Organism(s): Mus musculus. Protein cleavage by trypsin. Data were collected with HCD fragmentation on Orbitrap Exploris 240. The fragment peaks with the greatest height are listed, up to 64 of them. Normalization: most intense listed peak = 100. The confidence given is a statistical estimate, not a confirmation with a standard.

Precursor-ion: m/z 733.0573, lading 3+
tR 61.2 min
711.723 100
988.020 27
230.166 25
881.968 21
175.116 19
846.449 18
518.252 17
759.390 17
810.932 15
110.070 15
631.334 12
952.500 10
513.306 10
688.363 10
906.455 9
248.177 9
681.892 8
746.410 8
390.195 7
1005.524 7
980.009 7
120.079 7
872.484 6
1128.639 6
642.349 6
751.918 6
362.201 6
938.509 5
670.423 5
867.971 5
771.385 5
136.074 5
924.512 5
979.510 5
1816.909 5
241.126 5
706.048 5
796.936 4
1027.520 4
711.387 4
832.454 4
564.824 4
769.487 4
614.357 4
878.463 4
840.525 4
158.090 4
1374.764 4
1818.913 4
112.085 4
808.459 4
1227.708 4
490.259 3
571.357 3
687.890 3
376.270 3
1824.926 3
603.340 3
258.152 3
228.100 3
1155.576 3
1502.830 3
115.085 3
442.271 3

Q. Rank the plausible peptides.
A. (tmt)-C(cam)QLQFVK(tmt)EEAALM(ox)R
Probability: 0.90
Alternative assignments: (tmt)-C(cam)QLQFVK(tmt)EEASLMR, probability 0.05
Another sequence also explains some of the peaks.

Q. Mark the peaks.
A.
112.085 imm R-NH3
120.079 imm F
158.090 y1-NH3
175.116 y1
230.166 intact tag
258.152 y2-CH4SO
362.201 a1
390.195 b1
442.271 y4-CH4SO
490.259 a2
513.306 y5-CH4SO
518.252 b2
603.340 a3
631.334 b3
642.349 y6-CH4SO
681.892 b7^2+
711.723 parent-CH4SO^3+
746.410 b8^2+
759.390 b4
771.385 y7-CH4SO
810.932 b9^2+
846.449 b10^2+
878.463 a5
881.968 b11^2+
906.455 b5
938.509 b12^2+
1005.524 b6
1128.639 y8-CH4SO
1227.708 y9-CH4SO
1374.764 y10-CH4SO
1502.830 y11-CH4SO

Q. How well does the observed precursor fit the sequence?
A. The calculated m/z comes out at 733.0673, for an error of -13.6 ppm.

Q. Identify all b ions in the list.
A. b1, b2, b3, b4, b5, b6, b7, b8, b9, b10, b11 and b12.

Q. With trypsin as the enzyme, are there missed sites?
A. 1, C-terminal to K7.